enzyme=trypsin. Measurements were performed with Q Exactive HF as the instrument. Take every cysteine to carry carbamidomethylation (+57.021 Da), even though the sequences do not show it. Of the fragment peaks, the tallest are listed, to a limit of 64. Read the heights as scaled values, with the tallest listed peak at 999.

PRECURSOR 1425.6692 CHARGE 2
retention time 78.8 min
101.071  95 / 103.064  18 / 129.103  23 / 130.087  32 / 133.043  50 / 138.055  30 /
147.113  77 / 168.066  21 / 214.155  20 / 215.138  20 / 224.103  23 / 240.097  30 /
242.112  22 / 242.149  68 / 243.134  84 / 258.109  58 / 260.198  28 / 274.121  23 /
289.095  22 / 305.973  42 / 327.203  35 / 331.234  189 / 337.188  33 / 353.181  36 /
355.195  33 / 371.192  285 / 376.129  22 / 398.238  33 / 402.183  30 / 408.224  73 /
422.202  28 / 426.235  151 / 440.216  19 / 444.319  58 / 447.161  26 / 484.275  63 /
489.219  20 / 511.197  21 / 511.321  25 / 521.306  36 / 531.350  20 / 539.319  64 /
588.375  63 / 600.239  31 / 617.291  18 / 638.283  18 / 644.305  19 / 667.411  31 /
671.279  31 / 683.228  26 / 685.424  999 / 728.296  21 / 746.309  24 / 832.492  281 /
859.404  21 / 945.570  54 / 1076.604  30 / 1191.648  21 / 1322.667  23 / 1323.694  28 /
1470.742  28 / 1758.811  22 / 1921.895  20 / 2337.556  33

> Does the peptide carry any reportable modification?
The answer is no.

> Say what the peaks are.
- 101.071: Q immonium
- 129.103: y1-H2O
- 130.087: y1-NH3
- 133.043: C(cam) immonium
- 147.113: y1
- 214.155: int. QL-CO
- 215.138: a2
- 224.103: int. PGS-H2O
- 240.097: int. EQ-H2O
- 242.112: int. PGS
- 242.149: int. QL
- 243.134: b2
- 258.109: int. EQ
- 260.198: y2
- 274.121: int. LC
- 289.095: int. CQ
- 331.234: y3
- 353.181: b3-H2O
- 355.195: int. PGSI
- 371.192: b3
- 376.129: int. CSGA
- 402.183: int. QLC
- 426.235: int. PGSIA
- 444.319: y4
- 484.275: b4
- 531.350: y5
- 539.319: int. PGSIAL
- 588.375: y6
- 644.305: b5
- 667.411: y7-H2O
- 685.424: y7
- 832.492: y8
- 859.404: b8
- 945.570: y9
- 1076.604: y10
- 1191.648: y11
- 1322.667: y12

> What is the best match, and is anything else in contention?
IEQLCSGAAYCQFMDMLFPGSIALK
Posterior probability: 0.99

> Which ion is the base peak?
m/z 685.424, ion y7, the last 7 residues (PGSIALK), charge 1+.

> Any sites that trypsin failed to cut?
None were missed.

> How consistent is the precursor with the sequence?
The error is -0.8 ppm relative to the theoretical m/z of 1425.6703.